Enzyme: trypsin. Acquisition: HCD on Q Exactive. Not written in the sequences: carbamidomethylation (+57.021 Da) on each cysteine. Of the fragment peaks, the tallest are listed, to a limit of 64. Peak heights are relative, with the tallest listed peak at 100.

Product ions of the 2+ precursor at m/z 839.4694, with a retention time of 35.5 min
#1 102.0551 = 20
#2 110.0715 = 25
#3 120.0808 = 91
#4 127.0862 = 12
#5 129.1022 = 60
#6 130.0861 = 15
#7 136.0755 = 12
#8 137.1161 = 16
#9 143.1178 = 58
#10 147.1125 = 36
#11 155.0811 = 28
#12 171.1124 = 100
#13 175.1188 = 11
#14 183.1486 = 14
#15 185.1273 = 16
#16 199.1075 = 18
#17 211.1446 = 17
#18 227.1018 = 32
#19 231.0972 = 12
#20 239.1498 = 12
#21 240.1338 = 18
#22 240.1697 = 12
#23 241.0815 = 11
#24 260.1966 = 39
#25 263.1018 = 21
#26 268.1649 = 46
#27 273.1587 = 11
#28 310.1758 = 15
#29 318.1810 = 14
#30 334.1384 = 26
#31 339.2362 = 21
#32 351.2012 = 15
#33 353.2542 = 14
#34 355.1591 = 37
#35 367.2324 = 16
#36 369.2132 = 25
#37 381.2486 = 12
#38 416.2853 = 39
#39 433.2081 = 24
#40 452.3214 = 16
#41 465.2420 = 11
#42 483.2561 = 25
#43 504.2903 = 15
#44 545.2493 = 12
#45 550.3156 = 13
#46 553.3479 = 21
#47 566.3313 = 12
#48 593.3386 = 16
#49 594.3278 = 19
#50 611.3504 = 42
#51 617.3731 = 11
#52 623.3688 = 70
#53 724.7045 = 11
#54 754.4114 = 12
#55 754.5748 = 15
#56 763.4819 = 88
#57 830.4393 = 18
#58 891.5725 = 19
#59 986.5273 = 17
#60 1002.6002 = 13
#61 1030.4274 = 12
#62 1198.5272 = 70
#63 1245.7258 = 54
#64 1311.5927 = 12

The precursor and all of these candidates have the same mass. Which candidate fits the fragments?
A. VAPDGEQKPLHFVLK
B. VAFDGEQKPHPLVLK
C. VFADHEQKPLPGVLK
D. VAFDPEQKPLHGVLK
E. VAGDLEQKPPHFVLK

The answer is VAFDPEQKPLHGVLK, option D. Counting the matched b and y ions gives 5 for A, 8 for B, 7 for C, 12 for D and 4 for E.

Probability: 99%
What each peak is: imm(E) 102.0551, imm(H) 110.0715, imm(F) 120.0808, y1-H2O 129.1022, y1-NH3 130.0861, a2 143.1178, y1 147.1125, b2 171.1124, int. PL-CO 183.1486, int. PE-CO 199.1075, int. PL 211.1446, int. PE 227.1018, y2 260.1966, int. FD 263.1018, b3 318.1810, int. AFD 334.1384, int. KPL 339.2362, int. PEQ 355.1591, y4 416.2853, b4 433.2081, int. PEQK 483.2561, int. PLHGV 504.2903, y5 553.3479, y10-NH3^2 566.3313, int. PLHGVL 617.3731, y11^2 623.3688, y13^2 754.4114, y7 763.4819, y8 891.5725, y9-NH3 1002.6002, y11 1245.7258